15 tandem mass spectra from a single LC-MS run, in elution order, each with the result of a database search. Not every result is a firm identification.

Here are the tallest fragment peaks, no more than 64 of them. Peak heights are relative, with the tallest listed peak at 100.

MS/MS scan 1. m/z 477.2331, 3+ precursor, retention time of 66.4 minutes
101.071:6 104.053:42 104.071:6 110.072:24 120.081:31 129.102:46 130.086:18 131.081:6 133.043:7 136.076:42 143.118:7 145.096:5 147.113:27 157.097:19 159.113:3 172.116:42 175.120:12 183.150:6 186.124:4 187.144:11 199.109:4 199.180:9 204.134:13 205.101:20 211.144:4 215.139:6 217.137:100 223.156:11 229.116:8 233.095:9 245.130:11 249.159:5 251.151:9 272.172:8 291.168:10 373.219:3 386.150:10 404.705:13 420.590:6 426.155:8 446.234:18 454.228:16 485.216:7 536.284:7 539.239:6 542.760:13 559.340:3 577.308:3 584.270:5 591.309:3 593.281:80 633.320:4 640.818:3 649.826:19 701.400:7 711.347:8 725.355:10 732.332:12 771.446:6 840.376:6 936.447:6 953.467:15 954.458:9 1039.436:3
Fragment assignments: 147.113: y(1) +K, 204.134: y(2) +G, 291.168: y(3) +S, 454.228: y(4) +Y, 725.355: y(6) +RD, 840.376: y(7) +D, 953.467: y(8) +L, 542.760: y(9) 2+ +M, 593.281: y(10) 2+ +T, 649.826: y(11) 2+ +I, 245.130: b(2) +MI, 129.102: y(1)-H2O, 130.086: y(1)-NH3, 186.124: y(2)-H2O, 936.447: y(8)-NH3, 584.270: y(10)-H2O 2+, 640.818: y(11)-H2O 2+, 217.137: a(2), 187.144: int IT-CO, 205.101: int TM-CO, 215.139: int IT, 229.116: int LD, 233.095: int TM, 104.053: imm M, 136.076: imm Y
Candidate: MITMLDRDYSGK
Certainty: 99%
Could also be: nothing close
Cleavages seen: 10 of 11

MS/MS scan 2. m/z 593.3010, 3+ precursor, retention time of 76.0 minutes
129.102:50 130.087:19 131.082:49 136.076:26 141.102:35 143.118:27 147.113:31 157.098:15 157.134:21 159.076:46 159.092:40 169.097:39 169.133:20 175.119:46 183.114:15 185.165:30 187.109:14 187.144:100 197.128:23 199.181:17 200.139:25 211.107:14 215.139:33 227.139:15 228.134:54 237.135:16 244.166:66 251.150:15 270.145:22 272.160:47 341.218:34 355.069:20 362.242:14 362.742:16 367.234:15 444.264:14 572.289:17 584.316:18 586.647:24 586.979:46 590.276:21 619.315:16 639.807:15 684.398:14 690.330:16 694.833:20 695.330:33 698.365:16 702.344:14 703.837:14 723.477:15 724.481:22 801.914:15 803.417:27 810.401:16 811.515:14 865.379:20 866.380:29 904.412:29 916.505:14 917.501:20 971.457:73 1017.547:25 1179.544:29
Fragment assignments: 147.113: y(1) +K, 244.166: y(2) +P, 904.412: y(8), 1179.544: y(10) +FQ, 590.276: y(10) 2+, 639.807: y(11) 2+ +V, 703.837: y(12) 2+ +Q, 159.076: b(2) +SA, 272.160: b(3) +L, 129.102: y(1)-H2O, 130.087: y(1)-NH3, 227.139: y(2)-NH3, 694.833: y(12)-H2O 2+, 695.330: y(12)-NH3 2+, 131.082: a(2), 341.218: int LVQ, 136.076: imm Y
Candidate: SALVQVFQSDGTHYPK with an M+1 precursor
Certainty: 98%
Could also be: nothing close
Cleavages seen: 8 of 15

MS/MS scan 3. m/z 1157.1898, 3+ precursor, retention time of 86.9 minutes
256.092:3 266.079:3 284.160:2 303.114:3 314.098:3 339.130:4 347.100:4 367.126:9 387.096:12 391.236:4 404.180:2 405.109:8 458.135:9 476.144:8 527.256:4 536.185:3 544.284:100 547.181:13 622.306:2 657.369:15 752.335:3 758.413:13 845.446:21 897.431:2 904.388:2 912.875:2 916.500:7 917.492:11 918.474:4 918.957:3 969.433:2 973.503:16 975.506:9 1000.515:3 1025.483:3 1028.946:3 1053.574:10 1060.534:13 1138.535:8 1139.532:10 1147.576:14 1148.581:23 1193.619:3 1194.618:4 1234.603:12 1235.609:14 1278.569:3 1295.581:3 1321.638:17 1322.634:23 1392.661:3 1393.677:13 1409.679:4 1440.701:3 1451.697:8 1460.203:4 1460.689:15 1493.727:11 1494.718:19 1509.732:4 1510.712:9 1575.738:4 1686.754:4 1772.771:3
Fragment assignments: 544.284: y(5), 657.369: y(6) +L, 758.413: y(7) +T, 845.446: y(8) +S, 1460.689: y(30) 2+, 405.109: b(3) +EDC[Carbamidomethyl], 476.144: b(4) +A, 547.181: b(5) +A, 527.256: y(5)-NH3, 387.096: b(3)-H2O, 458.135: b(4)-H2O, 303.114: int C[Carbamidomethyl]AA, 347.100: int DC[Carbamidomethyl]A
Candidate: EDC[Carbamidomethyl]AAPLGM[Oxidation]TDHSIADSSITASSSSGGSTLPSQGR with an M+3 precursor
Certainty: 55%
Could also be: nothing close

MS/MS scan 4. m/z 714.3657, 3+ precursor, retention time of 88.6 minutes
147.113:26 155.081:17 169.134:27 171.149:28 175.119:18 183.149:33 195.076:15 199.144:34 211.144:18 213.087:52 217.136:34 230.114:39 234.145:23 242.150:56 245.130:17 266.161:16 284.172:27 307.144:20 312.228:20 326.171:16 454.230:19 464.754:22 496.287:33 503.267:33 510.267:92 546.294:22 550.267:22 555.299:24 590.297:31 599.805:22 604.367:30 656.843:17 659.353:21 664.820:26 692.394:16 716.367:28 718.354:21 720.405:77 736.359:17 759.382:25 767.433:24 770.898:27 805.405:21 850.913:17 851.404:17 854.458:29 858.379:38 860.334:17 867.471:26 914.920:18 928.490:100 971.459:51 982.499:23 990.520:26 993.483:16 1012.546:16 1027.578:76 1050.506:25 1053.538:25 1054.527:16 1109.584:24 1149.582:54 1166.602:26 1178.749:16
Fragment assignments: 175.119: y(1) +R, 990.520: y(8), 858.379: y(14) 2+, 914.920: y(15) 2+ +L, 971.459: y(16) 2+ +L, 199.144: b(2) +VV, 312.228: b(3) +L, 171.149: a(2)
Candidate: VVLLSC[Carbamidomethyl]GC[Carbamidomethyl]FNPVTHMHLR with an M+1 precursor
Certainty: 60%
Could also be: nothing close

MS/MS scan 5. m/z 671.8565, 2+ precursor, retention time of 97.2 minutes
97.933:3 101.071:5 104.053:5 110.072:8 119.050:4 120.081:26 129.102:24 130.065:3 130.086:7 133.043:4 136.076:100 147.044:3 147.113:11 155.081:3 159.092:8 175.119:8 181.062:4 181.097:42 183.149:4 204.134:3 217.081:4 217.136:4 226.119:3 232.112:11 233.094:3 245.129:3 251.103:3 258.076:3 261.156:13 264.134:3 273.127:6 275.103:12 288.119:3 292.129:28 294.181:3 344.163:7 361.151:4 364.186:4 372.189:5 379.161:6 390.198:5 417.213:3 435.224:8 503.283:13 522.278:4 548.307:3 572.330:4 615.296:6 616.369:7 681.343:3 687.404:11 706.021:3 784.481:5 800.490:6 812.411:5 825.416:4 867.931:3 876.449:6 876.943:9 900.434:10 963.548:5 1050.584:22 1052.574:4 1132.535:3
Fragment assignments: 147.113: y(1) +K, 261.156: y(2) +N, 390.198: y(3) +E, 503.283: y(4) +L, 616.369: y(5) +I, 687.404: y(6) +A, 800.490: y(7) +L, 963.548: y(8) +Y, 1050.584: y(9) +S, 292.129: b(2) +YQ, 379.161: b(3) +S, 129.102: y(1)-H2O, 130.086: y(1)-NH3, 372.189: y(3)-H2O, 275.103: b(2)-NH3, 361.151: b(3)-H2O, 264.134: a(2), 233.094: int SY-H2O, 251.103: int SY, 364.186: int SYL, 435.224: int SYLA, 101.071: imm Q, 136.076: imm Y
Candidate: YQSYLAILENK with an M+1 precursor
Certainty: 99%
Could also be: nothing close
Cleavages seen: 9 of 10

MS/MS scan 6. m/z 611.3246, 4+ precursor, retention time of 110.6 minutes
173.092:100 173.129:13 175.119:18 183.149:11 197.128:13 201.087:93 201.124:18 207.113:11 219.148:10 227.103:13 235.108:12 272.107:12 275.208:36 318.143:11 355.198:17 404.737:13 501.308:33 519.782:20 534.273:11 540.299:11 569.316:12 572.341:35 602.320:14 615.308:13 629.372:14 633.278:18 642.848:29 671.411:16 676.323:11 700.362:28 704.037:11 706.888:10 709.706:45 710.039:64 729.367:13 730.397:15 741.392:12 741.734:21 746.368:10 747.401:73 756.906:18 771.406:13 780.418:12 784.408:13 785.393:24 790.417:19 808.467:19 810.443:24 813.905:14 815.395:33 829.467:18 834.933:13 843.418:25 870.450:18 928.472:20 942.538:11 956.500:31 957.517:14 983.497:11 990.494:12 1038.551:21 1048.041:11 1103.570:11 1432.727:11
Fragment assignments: 275.208: y(2) +KK, 501.308: y(4) +PE, 572.341: y(5) +A, 671.411: y(6) +V, 808.467: y(7) +H, 404.737: y(7) 2+, 1038.551: y(9) +TE, 519.782: y(9) 2+, 569.316: y(10) 2+ +V, 642.848: y(11) 2+ +F, 700.362: y(12) 2+ +D, 756.906: y(13) 2+ +L, 709.706: y(18) 3+, 747.401: y(19) 3+ +I, 790.417: y(20) 3+ +E, 201.087: b(2) +AE, 815.395: b(7), 928.472: b(8) +I, 173.092: a(2), 173.129: int IS-CO, 201.124: int IS, 227.103: int PE, 355.198: int PEK, 710.039: y(18) 3+ isotope
Candidate: AEISEREILDFVTEHVAPEKK with an M+2 precursor
Certainty: 99%
Could also be: nothing close
Cleavages seen: 14 of 20

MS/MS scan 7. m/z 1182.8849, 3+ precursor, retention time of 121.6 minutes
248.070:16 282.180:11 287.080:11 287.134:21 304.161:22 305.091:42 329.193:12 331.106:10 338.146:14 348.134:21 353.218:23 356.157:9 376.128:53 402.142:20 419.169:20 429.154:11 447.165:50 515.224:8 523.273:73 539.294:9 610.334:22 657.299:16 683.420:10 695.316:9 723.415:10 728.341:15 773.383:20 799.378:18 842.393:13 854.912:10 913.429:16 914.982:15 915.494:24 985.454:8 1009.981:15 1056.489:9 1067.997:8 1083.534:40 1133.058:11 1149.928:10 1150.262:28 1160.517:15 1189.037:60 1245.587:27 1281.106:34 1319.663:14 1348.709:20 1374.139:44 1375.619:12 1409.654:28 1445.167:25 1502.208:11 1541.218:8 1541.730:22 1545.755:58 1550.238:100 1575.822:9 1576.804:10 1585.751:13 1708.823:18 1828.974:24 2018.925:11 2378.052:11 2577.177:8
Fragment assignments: 329.193: y(3) +GPR, 523.273: y(5) +GH, 695.316: y(7) +GD, 842.393: y(8) +F, 913.429: y(9) +A, 1083.534: y(11) +GL, 1319.663: y(13) +HV, 1545.755: y(15) +PE, 773.383: y(15) 2+, 1708.823: y(16) +Y, 854.912: y(16) 2+, 2018.925: y(18) +FY, 1009.981: y(18) 2+, 1160.517: y(21) 2+ +GED, 1189.037: y(22) 2+ +G, 1245.587: y(23) 2+ +I, 1281.106: y(24) 2+ +A, 1374.139: y(25) 2+ +W, 1409.654: y(26) 2+ +A, 1445.167: y(27) 2+ +A, 1550.238: y(29) 2+ +PI, 1585.751: y(30) 2+ +A, 248.070: b(2) +C[Carbamidomethyl]S, 305.091: b(3) +G, 376.128: b(4) +A, 447.165: b(5) +A, 657.299: b(7) +PI, 728.341: b(8) +A, 799.378: b(9) +A, 985.454: b(10) +W, 1056.489: b(11) +A, 1541.218: y(29)-H2O 2+, 1541.730: y(29)-NH3 2+, 287.080: b(3)-H2O, 429.154: b(5)-H2O, 348.134: a(4), 419.169: a(5), 282.180: int API, 287.134: int SGAA, 353.218: int AAPI, 539.294: int PIAAW, 610.334: int PIAAWA
Candidate: C[Carbamidomethyl]SGAAPIAAWAIGGEDFYYPEHVGLAFGDGHGPR with an M+1 precursor
Certainty: 99%
Could also be: nothing close
Cleavages seen: 21 of 33

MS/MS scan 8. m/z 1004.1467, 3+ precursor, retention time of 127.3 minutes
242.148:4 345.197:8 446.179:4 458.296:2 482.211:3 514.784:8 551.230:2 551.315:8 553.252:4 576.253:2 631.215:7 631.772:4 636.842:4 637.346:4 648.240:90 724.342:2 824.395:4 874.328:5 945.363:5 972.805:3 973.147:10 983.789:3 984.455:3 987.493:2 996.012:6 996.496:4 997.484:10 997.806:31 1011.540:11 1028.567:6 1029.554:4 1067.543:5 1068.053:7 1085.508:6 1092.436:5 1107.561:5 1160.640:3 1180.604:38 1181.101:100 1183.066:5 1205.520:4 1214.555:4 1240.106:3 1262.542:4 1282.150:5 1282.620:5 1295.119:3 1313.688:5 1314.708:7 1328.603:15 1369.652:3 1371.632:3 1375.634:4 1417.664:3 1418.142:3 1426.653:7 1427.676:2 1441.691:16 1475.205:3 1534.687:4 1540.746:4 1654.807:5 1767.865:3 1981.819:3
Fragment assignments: 345.197: y(5) 2+, 1028.567: y(8) +PLE, 514.784: y(8) 2+, 636.842: y(10) 2+ +MI, 1067.543: y(18) 2+, 1180.604: y(20) 2+ +PE, 446.179: b(3) +RC[Carbamidomethyl]E, 648.240: b(5) +SD, 874.328: b(7) +PE, 945.363: b(8) +A, 1092.436: b(9) +F, 1205.520: b(10) +I, 1262.542: b(11) +G, 631.772: b(11) 2+, 1375.634: b(12) +I, 1011.540: y(8)-NH3, 1417.664: y(24)-NH3 2+, 631.215: b(5)-NH3, 997.484: parent-NH3 3+, 242.148: int GIA, 637.346: y(10) 2+ isotope, 1068.053: y(18) 2+ isotope, 1181.101: y(20) 2+ isotope
Candidate: RC[Carbamidomethyl]ESDPEAFIGIAC[Carbamidomethyl]EMIPLEVVC[Carbamidomethyl]RR with an M+3 precursor
Certainty: 90%
Could also be: nothing close
Cleavages seen: 11 of 24

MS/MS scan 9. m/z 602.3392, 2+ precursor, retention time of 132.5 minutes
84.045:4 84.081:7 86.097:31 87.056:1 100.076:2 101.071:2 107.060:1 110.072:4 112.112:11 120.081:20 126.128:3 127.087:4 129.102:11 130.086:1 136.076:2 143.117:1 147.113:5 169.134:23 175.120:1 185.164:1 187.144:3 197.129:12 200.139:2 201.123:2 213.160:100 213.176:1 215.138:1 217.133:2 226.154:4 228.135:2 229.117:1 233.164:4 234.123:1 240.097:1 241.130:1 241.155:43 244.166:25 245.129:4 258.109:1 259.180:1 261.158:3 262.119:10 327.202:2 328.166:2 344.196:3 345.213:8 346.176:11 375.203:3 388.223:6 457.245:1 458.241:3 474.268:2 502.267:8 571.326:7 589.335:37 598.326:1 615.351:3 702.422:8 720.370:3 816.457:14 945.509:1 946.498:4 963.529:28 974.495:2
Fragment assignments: 147.113: y(1) +K, 244.166: y(2) +P, 345.213: y(3) +T, 589.335: y(5) +PF, 702.422: y(6) +I, 816.457: y(7) +N, 963.529: y(8) +F, 241.155: b(2) +[Delta:H(2)C(2)]-TL, 388.223: b(3) +F, 502.267: b(4) +N, 615.351: b(5) +I, 129.102: y(1)-H2O, 130.086: y(1)-NH3, 226.154: y(2)-H2O, 327.202: y(3)-H2O, 474.268: y(4)-H2O, 571.326: y(5)-H2O, 946.498: y(8)-NH3, 598.326: b(5)-NH3, 100.076: a(1), 213.160: a(2), 200.139: int NI-CO, 217.133: int PF-CO, 228.135: int NI, 233.164: int LF-CO, 234.123: int FN-CO, 245.129: int PF, 261.158: int LF, 262.119: int FN, 328.166: int PFT-H2O, 346.176: int PFT, 375.203: int LFN, 84.081: imm K-NH3, 86.097: imm L/I, 87.056: imm N, 120.081: imm F
Candidate: [Delta:H(2)C(2)]-TLFNIPFTPK
Certainty: 80%
Could also be: nothing close

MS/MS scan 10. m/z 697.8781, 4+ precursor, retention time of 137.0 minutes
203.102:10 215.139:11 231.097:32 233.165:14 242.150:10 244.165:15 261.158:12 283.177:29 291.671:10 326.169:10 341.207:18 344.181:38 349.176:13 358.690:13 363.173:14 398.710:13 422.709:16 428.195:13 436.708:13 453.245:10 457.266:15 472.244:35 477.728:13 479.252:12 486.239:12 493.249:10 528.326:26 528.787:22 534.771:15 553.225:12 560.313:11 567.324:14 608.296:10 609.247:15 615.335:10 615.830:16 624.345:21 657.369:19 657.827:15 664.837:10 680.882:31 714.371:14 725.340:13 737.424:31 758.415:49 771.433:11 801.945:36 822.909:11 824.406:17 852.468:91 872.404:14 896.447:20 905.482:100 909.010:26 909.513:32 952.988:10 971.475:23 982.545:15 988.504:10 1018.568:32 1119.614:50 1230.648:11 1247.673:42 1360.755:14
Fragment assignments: 244.165: y(2) +PK, 528.326: y(4) +QR, 657.369: y(5) +E, 758.415: y(6) +T, 905.482: y(7) +F, 453.245: y(7) 2+, 1018.568: y(8) +I, 1119.614: y(9) +T, 560.313: y(9) 2+, 1247.673: y(10) +Q, 624.345: y(10) 2+, 1360.755: y(11) +I, 680.882: y(11) 2+, 737.424: y(12) 2+ +L, 801.945: y(13) 2+ +E, 852.468: y(14) 2+ +T, 909.010: y(15) 2+ +L, 982.545: y(16) 2+ +F, 1230.648: y(10)-NH3, 615.335: y(10)-H2O 2+, 615.830: y(10)-NH3 2+, 477.728: b(8)-H2O 2+, 203.102: int TE-CO, 215.139: int LT, 231.097: int TE, 233.165: int FL-CO, 242.150: int IQ, 261.158: int FL, 326.169: int LTE-H2O, 344.181: int LTE, 457.266: int LTEL, 909.513: y(15) 2+ isotope
Candidate: VPK[Carboxymethyl]QGPC[Carbamidomethyl]FLTELIQTIFTEQRPK
Certainty: 35%
Could also be: nothing close

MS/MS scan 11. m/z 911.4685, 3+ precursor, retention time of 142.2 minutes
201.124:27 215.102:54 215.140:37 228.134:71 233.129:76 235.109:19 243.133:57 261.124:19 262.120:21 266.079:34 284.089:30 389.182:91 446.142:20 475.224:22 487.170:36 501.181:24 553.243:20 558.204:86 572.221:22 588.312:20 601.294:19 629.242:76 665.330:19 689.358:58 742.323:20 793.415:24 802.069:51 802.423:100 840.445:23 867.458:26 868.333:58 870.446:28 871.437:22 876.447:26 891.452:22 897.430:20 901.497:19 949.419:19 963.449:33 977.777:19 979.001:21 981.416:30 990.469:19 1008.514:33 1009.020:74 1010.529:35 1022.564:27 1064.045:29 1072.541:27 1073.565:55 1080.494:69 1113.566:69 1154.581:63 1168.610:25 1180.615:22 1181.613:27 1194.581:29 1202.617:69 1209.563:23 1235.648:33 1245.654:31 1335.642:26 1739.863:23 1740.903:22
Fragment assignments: 1245.654: y(10), 1739.863: y(14), 870.446: y(14) 2+, 1008.514: y(16) 2+ +YL, 1072.541: y(17) 2+ +Q, 1202.617: y(19) 2+ +PY, 802.069: y(19) 3+, 215.102: b(2) +VD, 588.312: b(5) +IPY, 1064.045: y(17)-NH3 2+, 1209.563: b(10)-NH3, 1009.020: y(16) 2+ isotope
Candidate: VDIPYQYLSFFLEDDEKLQQIK with an M+1 precursor
Certainty: 60%
Could also be: nothing close

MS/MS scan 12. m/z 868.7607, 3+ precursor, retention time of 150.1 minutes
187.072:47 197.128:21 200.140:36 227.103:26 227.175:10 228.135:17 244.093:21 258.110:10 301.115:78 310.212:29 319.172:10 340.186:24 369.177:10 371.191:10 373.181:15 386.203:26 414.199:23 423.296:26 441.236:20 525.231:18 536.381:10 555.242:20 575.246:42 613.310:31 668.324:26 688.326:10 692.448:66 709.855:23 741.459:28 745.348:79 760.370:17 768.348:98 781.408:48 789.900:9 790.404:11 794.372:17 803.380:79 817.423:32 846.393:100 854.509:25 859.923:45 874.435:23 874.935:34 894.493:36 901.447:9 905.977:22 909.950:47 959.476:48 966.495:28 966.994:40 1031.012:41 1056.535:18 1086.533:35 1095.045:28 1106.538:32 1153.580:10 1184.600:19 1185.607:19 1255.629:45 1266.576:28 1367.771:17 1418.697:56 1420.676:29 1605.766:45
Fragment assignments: 319.172: y(3) +GSR, 613.310: y(5) +FF, 1255.629: y(11), 709.855: y(12) 2+ +Y, 874.435: y(15) 2+ +DTI, 909.950: y(16) 2+ +A, 966.495: y(17) 2+ +L, 1031.012: y(18) 2+ +E, 1095.045: y(19) 2+ +Q, 187.072: b(2) +GE, 301.115: b(3) +N, 414.199: b(4) +I, 1184.600: b(11), 1418.697: b(13) +YA, 901.447: y(16)-NH3 2+, 1086.533: y(19)-NH3 2+, 525.231: b(5)-NH3, 386.203: a(4), 371.191: int IQE, 874.935: y(15) 2+ isotope, 966.994: y(17) 2+ isotope, 1185.607: b(11) isotope
Candidate: GENIQELADTIYANTDKLFFGSR with an M+2 precursor
Certainty: 90%
Could also be: GENIQ[Deamidated]ELADTIYANTDKLFFGSR with an M+1 precursor [5%]
Deamidation and a 13C precursor both add about 1 Da.
Cleavages seen: 12 of 22

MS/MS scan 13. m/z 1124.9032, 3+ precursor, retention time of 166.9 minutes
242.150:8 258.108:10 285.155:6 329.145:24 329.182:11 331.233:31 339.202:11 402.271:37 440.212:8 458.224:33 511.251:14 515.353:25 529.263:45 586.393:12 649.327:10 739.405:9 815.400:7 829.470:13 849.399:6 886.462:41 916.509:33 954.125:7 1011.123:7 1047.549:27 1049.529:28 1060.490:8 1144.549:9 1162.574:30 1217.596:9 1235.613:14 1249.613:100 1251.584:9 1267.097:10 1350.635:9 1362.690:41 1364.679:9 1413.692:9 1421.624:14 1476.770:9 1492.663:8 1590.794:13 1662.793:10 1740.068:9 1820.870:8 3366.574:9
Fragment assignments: 331.233: y(3) +IAK, 402.271: y(4) +A, 515.353: y(5) +L, 586.393: y(6) +A, 829.470: y(8) +NE, 916.509: y(9) +S, 1047.549: y(10) +M, 1162.574: y(11) +D, 1249.613: y(12) +S, 1362.690: y(13) +L, 1590.794: y(15) +DL, 1364.679: y(26) 2+, 329.182: b(3) +SLQ, 458.224: b(4) +E, 529.263: b(5) +A, 440.212: b(4)-H2O, 511.251: b(5)-H2O, 242.150: int LQ, 258.108: int QE, 329.145: int QEA
Candidate: SLQEAP[Oxidation]LFYQGATQSAADLLSDMSNEALAIAK with an M+3 precursor
Certainty: 90%
Could also be: nothing close
Cleavages seen: 15 of 31

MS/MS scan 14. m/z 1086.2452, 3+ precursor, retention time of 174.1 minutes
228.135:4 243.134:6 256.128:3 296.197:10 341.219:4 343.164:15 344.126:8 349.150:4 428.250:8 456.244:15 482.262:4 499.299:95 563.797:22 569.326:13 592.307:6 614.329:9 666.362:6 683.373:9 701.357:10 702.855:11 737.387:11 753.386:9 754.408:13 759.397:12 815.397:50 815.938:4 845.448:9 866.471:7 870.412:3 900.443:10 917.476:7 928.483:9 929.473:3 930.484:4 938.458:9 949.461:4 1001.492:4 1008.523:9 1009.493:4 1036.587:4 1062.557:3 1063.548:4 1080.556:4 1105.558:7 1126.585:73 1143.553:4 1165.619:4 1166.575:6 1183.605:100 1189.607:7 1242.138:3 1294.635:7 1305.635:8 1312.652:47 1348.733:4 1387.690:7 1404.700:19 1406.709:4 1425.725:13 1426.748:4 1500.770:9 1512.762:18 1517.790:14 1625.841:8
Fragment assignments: 499.299: y(4), 614.329: y(5) +D, 701.357: y(6) +S, 815.397: y(7) +N, 928.483: y(8) +I, 1126.585: y(10) +PT, 563.797: y(10) 2+, 1183.605: y(11) +G, 592.307: y(11) 2+, 1312.652: y(12) +E, 1425.725: y(13) +L, 1512.762: y(14) +S, 1625.841: y(15) +L, 343.164: b(3) +LDN, 456.244: b(4) +L, 569.326: b(5) +L, 683.373: b(6) +N, 754.408: b(7) +A, 917.476: b(8) +Y, 1105.558: b(10) +TS, 1404.700: b(13) +LEG, 1517.790: b(14) +L, 1166.575: y(11)-NH3, 1294.635: y(12)-H2O, 737.387: b(7)-NH3, 900.443: b(8)-NH3, 1001.492: b(9)-NH3, 1387.690: b(13)-NH3, 1500.770: b(14)-NH3, 428.250: a(4), 228.135: int NL, 243.134: int LE, 256.128: int GPT, 341.219: int NLL, 349.150: int NAY
Candidate: LDNLLNAYTSLEGLILSLEGPTINSDPNIR with an M+1 precursor
Certainty: 99%
Could also be: nothing close
Cleavages seen: 20 of 29

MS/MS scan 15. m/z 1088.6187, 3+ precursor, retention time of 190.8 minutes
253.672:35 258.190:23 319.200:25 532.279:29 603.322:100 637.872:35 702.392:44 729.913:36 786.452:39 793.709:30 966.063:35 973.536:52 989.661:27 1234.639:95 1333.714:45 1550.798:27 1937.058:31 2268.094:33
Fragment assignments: 532.279: y(5), 603.322: y(6) +A, 702.392: y(7) +V, 973.536: y(10) +ASL, 1234.639: y(12) +NF, 1333.714: y(13) +V
Candidate: VEGPLPVVQLLETTLLNLVNFASLVATNAAR with an M+1 precursor
Certainty: 55%
Could also be: nothing close

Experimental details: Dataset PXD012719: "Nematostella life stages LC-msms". The biological material was derived from Nematostella vectensis. Digestion protease: trypsin. The peptide ions were fragmented by HCD; the mass spectrometer was Q Exactive.